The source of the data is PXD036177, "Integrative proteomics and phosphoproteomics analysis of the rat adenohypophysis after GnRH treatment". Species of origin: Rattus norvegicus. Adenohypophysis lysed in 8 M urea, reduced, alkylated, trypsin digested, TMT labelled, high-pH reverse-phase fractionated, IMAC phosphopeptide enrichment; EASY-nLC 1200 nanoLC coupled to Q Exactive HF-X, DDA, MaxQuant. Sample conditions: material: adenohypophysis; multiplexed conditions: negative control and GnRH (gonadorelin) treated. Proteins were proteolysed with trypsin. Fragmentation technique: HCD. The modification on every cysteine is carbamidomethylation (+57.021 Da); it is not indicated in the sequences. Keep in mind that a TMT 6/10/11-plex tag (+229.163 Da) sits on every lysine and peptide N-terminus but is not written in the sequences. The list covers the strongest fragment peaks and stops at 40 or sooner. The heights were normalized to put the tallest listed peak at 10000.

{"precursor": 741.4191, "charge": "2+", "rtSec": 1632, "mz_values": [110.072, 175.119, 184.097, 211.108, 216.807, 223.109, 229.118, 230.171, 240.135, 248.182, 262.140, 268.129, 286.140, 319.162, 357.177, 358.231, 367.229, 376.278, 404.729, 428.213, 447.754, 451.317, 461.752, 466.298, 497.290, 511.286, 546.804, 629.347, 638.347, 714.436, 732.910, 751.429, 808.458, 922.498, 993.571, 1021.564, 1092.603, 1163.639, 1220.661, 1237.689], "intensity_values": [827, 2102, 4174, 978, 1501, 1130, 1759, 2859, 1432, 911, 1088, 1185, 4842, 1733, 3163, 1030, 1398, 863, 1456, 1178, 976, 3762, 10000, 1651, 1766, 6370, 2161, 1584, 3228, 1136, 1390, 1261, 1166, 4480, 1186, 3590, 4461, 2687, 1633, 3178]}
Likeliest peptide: QLLTENELHR
Estimated confidence: low, 60%
Interpreted peaks: 110.072 is immonium H; 175.119 is y1; 230.171 is intact tag; 358.231 is b1; 732.910 is precursor-NH3(2+)